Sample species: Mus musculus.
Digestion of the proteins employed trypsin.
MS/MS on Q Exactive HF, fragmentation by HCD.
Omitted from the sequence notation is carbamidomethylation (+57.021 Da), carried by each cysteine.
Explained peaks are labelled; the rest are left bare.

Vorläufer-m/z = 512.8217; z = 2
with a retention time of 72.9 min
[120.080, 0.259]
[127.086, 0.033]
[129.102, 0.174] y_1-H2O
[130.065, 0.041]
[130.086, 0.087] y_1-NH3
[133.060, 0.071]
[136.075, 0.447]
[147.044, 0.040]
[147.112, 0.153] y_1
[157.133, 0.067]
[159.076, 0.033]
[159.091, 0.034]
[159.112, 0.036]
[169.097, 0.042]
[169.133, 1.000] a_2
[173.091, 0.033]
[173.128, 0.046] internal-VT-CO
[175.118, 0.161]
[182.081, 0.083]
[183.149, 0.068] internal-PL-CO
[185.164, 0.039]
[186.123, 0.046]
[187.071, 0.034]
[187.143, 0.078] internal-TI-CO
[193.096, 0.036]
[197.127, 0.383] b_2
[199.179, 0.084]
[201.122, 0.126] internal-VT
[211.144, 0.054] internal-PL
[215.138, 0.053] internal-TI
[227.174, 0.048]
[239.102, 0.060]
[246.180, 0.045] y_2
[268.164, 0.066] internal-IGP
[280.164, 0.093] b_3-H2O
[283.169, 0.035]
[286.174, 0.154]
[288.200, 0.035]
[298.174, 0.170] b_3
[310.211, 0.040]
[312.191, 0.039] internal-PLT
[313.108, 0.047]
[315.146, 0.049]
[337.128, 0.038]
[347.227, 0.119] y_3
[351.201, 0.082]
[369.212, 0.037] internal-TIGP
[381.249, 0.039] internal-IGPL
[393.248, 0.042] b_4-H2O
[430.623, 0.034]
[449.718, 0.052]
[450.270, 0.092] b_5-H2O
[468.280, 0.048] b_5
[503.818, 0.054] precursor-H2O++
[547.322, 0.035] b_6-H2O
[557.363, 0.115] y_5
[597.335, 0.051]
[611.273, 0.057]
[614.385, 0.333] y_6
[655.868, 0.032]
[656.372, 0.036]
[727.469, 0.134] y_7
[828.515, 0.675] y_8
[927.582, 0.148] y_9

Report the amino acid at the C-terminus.
The residue is lysine (K).

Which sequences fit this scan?
PVTIGPLTVK, very high, 99%

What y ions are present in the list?
y1, y2, y3, y5, y6, y7, y8 and y9.

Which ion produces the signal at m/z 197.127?
m/z 197.127, ion b_2, the first 2 residues (PV), charge 1+.

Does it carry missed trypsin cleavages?
No, none.

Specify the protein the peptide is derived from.
Titin (Ttn, A2ASS6), residues 29335 to 29344.